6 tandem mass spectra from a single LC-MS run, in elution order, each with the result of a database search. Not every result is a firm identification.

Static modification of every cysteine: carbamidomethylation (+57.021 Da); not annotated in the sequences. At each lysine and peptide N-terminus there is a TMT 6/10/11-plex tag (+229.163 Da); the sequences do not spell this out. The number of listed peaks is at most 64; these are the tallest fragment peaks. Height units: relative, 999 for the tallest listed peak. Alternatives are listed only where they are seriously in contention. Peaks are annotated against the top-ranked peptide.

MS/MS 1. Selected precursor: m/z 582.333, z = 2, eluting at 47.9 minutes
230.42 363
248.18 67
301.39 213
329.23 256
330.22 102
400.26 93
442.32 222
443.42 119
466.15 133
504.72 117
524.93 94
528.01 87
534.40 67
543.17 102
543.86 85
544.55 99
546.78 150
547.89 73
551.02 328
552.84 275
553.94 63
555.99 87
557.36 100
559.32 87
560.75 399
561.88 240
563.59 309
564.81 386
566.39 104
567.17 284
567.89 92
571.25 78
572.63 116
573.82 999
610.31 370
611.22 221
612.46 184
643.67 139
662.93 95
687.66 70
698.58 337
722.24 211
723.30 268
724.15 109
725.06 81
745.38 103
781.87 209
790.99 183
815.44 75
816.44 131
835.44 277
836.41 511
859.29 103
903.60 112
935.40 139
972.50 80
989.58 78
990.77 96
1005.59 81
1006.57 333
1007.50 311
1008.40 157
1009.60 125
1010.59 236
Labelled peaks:
ion	m/z
y6	534.40
y8 +TS	722.24
y9 +L	835.44
b1 +V	329.23
b2 +L	442.32
b3 +T	543.17
b5 +SG	687.66
b7 +GA	815.44
b9 +SS	989.58
Putative peptide: VLTSGGASSR
Match probability: 0.90
Close rivals: -

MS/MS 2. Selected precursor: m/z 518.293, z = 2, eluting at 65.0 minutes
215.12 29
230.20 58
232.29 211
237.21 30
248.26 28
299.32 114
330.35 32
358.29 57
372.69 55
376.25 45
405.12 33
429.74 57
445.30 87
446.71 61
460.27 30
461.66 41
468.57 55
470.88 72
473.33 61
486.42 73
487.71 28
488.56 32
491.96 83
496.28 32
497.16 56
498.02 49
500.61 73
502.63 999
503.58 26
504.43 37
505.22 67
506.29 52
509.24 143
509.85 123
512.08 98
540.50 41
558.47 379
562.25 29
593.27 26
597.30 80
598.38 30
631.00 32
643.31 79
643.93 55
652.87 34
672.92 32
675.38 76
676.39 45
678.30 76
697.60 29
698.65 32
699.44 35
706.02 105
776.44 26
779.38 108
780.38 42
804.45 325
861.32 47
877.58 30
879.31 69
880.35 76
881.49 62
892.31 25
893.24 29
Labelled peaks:
ion	m/z
y2 +GR	232.29
y6	678.30
b1 +Q	358.29
b2 +F	505.22
b3 +G	562.25
b4 +L	675.38
b5 +E	804.45
y2-NH3	215.12
a5	776.44
p-H2O^2	509.24
Putative peptide: QFGLEGR
Match probability: 0.60
Close rivals: -

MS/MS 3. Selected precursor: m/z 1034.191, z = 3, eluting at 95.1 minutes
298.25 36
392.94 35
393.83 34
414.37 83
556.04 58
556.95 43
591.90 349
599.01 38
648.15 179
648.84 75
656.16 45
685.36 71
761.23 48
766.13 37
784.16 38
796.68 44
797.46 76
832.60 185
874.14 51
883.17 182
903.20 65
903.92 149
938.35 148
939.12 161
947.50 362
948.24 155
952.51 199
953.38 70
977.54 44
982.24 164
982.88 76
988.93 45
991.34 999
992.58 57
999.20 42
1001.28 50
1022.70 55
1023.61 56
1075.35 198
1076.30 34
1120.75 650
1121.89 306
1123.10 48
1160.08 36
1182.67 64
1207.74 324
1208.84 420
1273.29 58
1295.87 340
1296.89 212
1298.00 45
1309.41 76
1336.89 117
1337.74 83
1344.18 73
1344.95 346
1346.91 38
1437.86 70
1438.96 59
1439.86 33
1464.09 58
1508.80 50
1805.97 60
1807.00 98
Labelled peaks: none made
Putative peptide: not identified

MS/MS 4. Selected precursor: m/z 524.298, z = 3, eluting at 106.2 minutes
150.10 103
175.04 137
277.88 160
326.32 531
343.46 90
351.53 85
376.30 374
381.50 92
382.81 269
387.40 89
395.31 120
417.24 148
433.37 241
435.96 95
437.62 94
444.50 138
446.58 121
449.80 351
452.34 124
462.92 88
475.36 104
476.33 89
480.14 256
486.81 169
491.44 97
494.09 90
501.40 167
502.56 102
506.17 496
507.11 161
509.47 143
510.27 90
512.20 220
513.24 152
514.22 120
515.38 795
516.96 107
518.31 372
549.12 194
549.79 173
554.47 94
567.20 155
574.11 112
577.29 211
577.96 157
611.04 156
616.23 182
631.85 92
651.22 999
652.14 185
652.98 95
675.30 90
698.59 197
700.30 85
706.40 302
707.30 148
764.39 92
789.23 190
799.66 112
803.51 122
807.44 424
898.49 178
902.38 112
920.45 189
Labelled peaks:
ion	m/z
y1 +R	175.04
y3 +LE	417.24
y5 +PH	651.22
y5^2	326.32
y6 +L	764.39
y6^2	382.81
y7^2 +T	433.37
b3 +SLF	577.29
b4 +E	706.40
b5 +T	807.44
b6 +L	920.45
b7^2 +P	509.47
b8^2 +H	577.96
b5-H2O^2	395.31
p-H2O^3	518.31
y5 M+1	652.14
b4 M+1	707.30
Putative peptide: SLFETLPHLER
Match probability: 0.90
Close rivals: -

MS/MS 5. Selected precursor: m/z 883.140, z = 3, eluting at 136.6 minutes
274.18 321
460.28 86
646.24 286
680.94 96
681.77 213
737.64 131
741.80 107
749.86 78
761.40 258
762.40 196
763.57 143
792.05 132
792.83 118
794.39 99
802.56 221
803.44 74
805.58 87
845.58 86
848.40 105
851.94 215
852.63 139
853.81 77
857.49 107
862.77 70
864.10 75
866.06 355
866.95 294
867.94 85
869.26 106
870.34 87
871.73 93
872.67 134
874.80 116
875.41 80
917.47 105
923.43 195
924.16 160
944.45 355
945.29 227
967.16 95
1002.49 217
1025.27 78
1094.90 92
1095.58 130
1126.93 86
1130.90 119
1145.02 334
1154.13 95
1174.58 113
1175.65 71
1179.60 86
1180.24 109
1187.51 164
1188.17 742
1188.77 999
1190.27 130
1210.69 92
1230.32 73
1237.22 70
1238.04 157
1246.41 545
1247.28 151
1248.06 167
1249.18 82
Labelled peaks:
ion	m/z
y2 +VR	274.18
y10	1174.58
y14^2	944.45
b4	646.24
b5 +D	761.40
b8^2 +IKE	680.94
b9^2 +I	737.64
b12^2 +EEL	923.43
b17^2	1187.51
b18^2 +V	1237.22
y4 or b2	460.28
y17^2 or b15^2	1094.90
y10 M+1	1175.65
Putative peptide: MVADDIKEIEELSQQADVR
Match probability: 0.85
Close rivals: -

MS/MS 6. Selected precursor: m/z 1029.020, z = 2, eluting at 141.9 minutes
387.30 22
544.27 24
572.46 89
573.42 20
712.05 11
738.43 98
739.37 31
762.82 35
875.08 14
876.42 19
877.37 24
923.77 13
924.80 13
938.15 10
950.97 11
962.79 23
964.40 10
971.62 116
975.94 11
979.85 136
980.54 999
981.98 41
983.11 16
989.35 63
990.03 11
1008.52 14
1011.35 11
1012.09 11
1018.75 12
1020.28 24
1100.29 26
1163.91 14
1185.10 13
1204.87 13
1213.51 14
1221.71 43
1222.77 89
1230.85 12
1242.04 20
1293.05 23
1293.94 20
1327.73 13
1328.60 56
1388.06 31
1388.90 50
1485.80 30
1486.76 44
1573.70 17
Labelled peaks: none made
Putative peptide: no peptide assigned

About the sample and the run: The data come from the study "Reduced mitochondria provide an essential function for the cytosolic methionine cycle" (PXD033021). The sample was obtained from Paratrimastix pyriformis. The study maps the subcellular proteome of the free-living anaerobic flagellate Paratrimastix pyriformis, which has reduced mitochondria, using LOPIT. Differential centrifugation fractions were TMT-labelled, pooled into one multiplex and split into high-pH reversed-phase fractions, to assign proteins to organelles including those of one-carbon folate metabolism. Recorded for this sample: material: cells; tmt channels: differential centrifugation subcellular fractions (LOPIT). Digestion was done with trypsin. Instrument: Orbitrap Fusion, CID. Low-resolution MS/MS; allow 0.5 m/z on fragment masses.